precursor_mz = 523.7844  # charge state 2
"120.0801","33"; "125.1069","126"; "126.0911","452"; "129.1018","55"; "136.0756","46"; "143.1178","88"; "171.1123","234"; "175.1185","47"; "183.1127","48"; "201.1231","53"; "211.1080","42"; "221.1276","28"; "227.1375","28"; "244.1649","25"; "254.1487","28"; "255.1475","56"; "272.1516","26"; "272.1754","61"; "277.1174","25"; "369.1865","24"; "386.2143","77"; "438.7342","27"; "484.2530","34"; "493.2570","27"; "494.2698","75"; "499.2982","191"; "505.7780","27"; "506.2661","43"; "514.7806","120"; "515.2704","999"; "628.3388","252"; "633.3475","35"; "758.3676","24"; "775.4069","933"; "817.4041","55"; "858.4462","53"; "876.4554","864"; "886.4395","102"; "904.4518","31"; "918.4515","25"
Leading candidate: [+42.0106]-KTFEINPR (confidence 99%)
Modifications: acetylation on the N-terminus; Molecular formula: C47H75N13O14; Precursor mass error: -1.3 ppm; Explained intensity: 75%; Bonds covered: 6 of 7; Observed mass: 1045.554 Da
Fragment assignments: y1 at 175.1185, y2 at 272.1754, y3 at 386.2143, y4 at 499.2982, y5 at 628.3388, y7 at 876.4554, y7(2+) at 438.7342, b1 at 171.1123, b6 at 775.4069, y2-NH3 at 255.1475, y3-NH3 at 369.1865, y7-H2O at 858.4462, b2-H2O at 254.1487, b6-NH3 at 758.3676, a1 at 143.1178, a2 at 244.1649, parent-H2O(2+) at 514.7806, parent-NH3(2+) at 515.2704, internal FE at 277.1174, Imm-F at 120.0801

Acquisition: This one is from Homo sapiens. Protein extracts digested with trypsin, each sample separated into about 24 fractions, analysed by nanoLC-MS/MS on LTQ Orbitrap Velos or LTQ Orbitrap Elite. Digested with trypsin. MS2 fragmentation method: HCD.